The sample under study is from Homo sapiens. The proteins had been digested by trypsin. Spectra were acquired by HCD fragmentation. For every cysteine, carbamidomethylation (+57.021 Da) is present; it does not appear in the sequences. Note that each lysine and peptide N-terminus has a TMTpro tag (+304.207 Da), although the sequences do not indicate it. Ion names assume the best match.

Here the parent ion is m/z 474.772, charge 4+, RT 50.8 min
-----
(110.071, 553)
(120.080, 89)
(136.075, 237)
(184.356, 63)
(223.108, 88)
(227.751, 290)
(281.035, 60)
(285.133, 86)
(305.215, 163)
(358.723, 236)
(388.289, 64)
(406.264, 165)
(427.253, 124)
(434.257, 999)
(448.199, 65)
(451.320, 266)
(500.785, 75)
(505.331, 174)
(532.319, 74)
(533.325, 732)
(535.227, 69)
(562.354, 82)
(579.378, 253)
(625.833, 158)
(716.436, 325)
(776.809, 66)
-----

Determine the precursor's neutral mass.
It comes to 1895.059 Da, via (m/z − 1.00728) × 4.

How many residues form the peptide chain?
Residues: 10.

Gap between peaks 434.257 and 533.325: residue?
A residue mass of 99.068, that of valine (V), matches the observed gap of 99.068.

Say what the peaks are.
y1 +K 451.32; y2 +Q 579.38; y3 +H 716.44; y3(2+) 358.72; y4(2+) +H 427.25; y5(2+) +F 500.79; y7(2+) +SY 625.83; b1 +E 434.26; b2 +V 533.33; y2-17 562.35; a1 406.26; a2 505.33; internal-FH 285.13; internal-YFH 448.20; internal-SYFH 535.23; imm. H 110.07; imm. F 120.08; imm. Y 136.08; cleaved tag 305.22

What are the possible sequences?
EVLSYFHHQK
Confidence: 99%
Close rivals: nothing close

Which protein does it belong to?
Condensin-2 complex subunit G2 (NCAPG2, Q86XI2), residues 308 to 317.

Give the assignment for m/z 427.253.
m/z 427.253 = y4(2+); the last 4 residues (HHQK), charge 2+.